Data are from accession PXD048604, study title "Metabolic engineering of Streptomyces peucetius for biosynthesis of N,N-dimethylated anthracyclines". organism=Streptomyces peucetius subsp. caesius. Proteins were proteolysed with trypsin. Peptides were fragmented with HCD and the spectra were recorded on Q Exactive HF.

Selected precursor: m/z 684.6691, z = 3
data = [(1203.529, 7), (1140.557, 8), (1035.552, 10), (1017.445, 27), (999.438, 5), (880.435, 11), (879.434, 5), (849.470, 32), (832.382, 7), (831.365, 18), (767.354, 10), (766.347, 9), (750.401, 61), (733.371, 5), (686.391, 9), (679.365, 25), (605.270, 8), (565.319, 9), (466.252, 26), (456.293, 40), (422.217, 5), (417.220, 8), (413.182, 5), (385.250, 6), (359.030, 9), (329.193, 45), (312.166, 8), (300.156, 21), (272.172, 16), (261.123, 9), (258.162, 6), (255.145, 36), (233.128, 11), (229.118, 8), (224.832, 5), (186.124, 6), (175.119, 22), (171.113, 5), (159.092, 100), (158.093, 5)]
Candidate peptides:
* MGSGKGSPEWWVANVHPGR | very high
Theoretical neutral mass: 2050.9796 Da | Bonds covered: 10 of 18
Annotated peaks: 158.093 [y1-NH3], 159.092 [Imm-W], 171.113 [VA internal], 175.119 [y1], 186.124 [GK internal], 312.166 [y3-NH3], 329.193 [y3], 413.182 [PEW internal], 422.217 [ANVH internal], 466.252 [y4], 565.319 [y5], 605.270 [b7], 679.365 [y6], 733.371 [y7-NH3], 750.401 [y7], 831.365 [b9], 849.470 [y8], 880.435 [y16-NH3^2], 999.438 [b10-H2O], 1017.445 [b10], 1035.552 [y9], 1203.529 [b11]